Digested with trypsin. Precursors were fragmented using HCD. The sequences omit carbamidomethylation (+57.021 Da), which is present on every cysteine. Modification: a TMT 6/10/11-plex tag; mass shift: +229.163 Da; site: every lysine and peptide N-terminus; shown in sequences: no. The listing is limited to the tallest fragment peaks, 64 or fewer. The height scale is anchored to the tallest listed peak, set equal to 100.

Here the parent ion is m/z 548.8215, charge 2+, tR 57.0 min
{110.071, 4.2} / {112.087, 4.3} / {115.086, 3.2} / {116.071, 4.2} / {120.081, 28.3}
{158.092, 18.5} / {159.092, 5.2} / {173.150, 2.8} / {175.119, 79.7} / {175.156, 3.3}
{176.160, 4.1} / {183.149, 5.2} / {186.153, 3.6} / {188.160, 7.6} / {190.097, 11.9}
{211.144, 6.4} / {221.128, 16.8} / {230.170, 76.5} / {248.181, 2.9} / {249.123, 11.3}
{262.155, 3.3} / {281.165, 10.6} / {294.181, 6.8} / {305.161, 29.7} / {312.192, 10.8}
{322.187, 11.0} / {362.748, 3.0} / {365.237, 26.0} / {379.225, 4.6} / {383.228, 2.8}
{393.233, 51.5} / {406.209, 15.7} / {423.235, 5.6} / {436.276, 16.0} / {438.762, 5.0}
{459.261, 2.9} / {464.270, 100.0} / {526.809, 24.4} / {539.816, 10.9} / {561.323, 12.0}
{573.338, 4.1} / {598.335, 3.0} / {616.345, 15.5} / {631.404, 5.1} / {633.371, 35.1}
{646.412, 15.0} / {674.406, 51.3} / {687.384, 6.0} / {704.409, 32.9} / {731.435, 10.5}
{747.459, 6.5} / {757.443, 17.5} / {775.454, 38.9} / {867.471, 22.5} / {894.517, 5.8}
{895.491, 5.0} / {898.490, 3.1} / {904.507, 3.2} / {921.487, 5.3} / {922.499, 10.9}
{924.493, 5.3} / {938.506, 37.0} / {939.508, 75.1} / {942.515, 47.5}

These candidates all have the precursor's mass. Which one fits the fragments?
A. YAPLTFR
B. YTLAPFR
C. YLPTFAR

(A)
Matching b and y ions: 10 for A, 5 for B and 3 for C.

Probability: 99%
Matched peaks: 112.087: immonium R-NH3, 120.081: immonium F, 158.092: y1-NH3, 175.119: y1, 183.149: internal PL-CO, 211.144: internal PL, 221.128: internal TF-CO, 230.170: tag ion, 249.123: internal TF, 294.181: internal PLT-H2O, 305.161: y2-NH3, 312.192: internal PLT, 322.187: y2, 365.237: a1, 383.228: internal APLT, 393.233: b1, 406.209: y3-NH3, 423.235: y3, 436.276: a2, 459.261: internal PLTF, 464.270: b2, 539.816: precursor-H2O++, 561.323: b3, 616.345: y5-NH3, 633.371: y5, 646.412: a4, 674.406: b4, 687.384: y6-NH3, 704.409: y6, 747.459: a5, 757.443: b5-H2O, 775.454: b5, 904.507: b6-H2O